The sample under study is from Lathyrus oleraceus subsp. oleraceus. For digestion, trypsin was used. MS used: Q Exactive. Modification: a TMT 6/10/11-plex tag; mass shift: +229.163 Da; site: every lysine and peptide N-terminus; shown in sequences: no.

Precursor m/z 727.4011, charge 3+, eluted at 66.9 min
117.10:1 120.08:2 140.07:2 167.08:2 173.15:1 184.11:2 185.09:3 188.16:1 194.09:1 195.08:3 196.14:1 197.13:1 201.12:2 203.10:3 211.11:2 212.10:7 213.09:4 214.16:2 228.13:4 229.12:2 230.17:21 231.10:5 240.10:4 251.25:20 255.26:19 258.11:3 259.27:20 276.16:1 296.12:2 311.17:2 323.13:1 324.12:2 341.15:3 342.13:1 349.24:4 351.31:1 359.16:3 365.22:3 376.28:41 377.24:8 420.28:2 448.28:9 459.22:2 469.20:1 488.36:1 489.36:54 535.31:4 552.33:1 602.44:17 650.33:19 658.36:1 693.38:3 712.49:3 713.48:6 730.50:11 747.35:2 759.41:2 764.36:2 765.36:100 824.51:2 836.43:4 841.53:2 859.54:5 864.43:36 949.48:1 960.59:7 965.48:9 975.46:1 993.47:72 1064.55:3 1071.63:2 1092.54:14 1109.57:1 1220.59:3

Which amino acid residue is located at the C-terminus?
That is lysine (K).

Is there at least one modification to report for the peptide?
No, none.

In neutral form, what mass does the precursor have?
Subtract 1.00728 from the m/z and multiply the result by 3: 2179.181 Da.

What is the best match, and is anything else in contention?
FASDDVEVQTEQILK
Confidence: 99%
Runners-up: none

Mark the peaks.
120.08 is Imm-F, 201.12 is int. VE-28, 203.10 is int. TE-28, 211.11 is int. VE-18, 213.09 is int. TE-18, 228.13 is int. VQ, 229.12 is int. VE, 230.17 is intact tag, 231.10 is int. TE, 240.10 is int. EQ-18, 258.11 is int. EQ, 341.15 is int. QTE-18, 349.24 is a1, 359.16 is int. QTE, 376.28 is y1, 377.24 is b1, 420.28 is a2, 448.28 is b2, 489.36 is y2, 535.31 is b3, 602.44 is y3, 650.33 is b4, 712.49 is y4-18, 713.48 is y4-17, 730.50 is y4, 747.35 is b5-18, 765.36 is b5, 836.43 is a6, 841.53 is y5-18, 859.54 is y5, 864.43 is b6, 960.59 is y6, 965.48 is a7, 975.46 is b7-18, 993.47 is b7, 1064.55 is a8, 1071.63 is y7-17, 1092.54 is b8, 1220.59 is b9

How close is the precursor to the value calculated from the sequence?
That is an error of +1.7 ppm, since the calculated m/z is 727.3999.

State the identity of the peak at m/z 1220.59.
The peak at m/z 1220.59 is the ion b9, which here means the first 9 residues (FASDDVEVQ), charge 1+.